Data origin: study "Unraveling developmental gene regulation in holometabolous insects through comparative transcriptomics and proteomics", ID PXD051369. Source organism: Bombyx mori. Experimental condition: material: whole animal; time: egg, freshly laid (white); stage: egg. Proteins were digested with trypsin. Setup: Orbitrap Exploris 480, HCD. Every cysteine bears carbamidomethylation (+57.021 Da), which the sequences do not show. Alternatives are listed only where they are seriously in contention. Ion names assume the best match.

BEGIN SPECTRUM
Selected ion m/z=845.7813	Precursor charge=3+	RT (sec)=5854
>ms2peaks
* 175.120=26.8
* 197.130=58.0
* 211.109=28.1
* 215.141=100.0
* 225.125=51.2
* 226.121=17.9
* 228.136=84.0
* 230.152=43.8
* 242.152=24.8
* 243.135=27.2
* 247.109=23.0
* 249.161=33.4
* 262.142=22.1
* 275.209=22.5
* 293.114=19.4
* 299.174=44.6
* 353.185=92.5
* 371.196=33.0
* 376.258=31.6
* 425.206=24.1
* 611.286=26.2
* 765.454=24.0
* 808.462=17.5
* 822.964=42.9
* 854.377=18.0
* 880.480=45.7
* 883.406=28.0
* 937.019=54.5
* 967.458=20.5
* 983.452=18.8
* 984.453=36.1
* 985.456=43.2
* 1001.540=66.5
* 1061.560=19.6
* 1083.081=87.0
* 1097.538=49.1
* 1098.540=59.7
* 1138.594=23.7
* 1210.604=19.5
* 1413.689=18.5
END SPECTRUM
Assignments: 275.209 is y2 +KK | 376.258 is y3 +T | 808.462 is y7 | 765.454 is y13²⁺ | 822.964 is y14²⁺ +D | 880.480 is y15²⁺ +D | 937.019 is y16²⁺ +I | 1001.540 is y17²⁺ +E | 1083.081 is y18²⁺ +Y | 243.135 is b2 +EL | 371.196 is b3 +Q | 1138.594 is y19-NH3²⁺ | 225.125 is b2-H2O | 353.185 is b3-H2O | 215.141 is a2 | 226.121 is int(PQ) | 228.136 is int(IN) | 230.152 is int(TK) | 242.152 is int(LQ) | 293.114 is int(YE)
Match: ELQYEIDDRPQINLEGFVTKK
Confidence: high, 99%
Calculated mass: 2534.3017 Da
Precursor error: +8.0 ppm